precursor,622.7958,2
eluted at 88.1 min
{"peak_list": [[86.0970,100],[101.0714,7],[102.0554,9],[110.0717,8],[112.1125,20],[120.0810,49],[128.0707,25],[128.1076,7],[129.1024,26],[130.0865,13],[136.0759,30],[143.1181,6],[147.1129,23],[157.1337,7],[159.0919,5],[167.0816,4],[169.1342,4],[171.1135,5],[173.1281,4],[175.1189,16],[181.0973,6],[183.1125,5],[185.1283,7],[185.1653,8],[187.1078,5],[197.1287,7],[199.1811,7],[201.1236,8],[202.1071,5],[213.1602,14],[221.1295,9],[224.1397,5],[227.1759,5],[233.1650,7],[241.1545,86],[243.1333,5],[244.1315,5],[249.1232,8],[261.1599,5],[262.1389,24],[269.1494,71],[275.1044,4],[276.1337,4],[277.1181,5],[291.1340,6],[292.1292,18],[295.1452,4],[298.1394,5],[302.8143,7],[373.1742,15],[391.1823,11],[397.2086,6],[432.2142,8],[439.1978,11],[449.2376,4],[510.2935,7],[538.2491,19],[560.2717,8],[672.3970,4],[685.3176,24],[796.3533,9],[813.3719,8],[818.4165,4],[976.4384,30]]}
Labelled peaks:
  147.1129 y(1)+
  262.1389 y(2)+
  391.1823 y(3)+
  538.2491 y(4)+
  685.3176 y(5)+
  813.3719 y(6)+
  976.4384 y(7)+
  269.1494 b(2)+
  432.2142 b(3)+
  560.2717 b(4)+
  129.1024 y(1)-H2O+
  130.0865 y(1)-NH3+
  244.1315 y(2)-H2O+
  373.1742 y(3)-H2O+
  796.3533 y(6)-NH3+
  112.1125 a(1)+
  241.1545 a(2)+
  249.1232 FE-CO internal
  276.1337 QF internal
  277.1181 FE internal
  292.1292 YQ internal
  295.1452 FF internal
  439.1978 YQF internal
  86.0970 L/I immonium
  101.0714 Q immonium
  102.0554 E immonium
  120.0810 F immonium
  136.0759 Y immonium
Rank 1: [+26.0157]-IEYQFFEDK
Confidence: very likely, 85%
Other contenders: other (long shot, 15%)
Calculated mass: 1243.5761 Da | Share of listed intensity explained: 72% | Bonds covered: 7 of 8 | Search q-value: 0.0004 | From protein: UDP-glucose:glycoprotein glucosyltransferase 1 (Uggt1, Q6P5E4) | Species: Mus musculus

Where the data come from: Species: Mus musculus. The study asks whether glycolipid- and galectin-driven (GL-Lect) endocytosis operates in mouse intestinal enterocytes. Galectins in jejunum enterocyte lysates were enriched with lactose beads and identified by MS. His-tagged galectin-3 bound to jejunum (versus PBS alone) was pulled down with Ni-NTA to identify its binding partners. Conditions of this sample: strain: C57BL/6; material: jejunum enterocytes. Protein digestion was performed with trypsin. Dissociation method: HCD.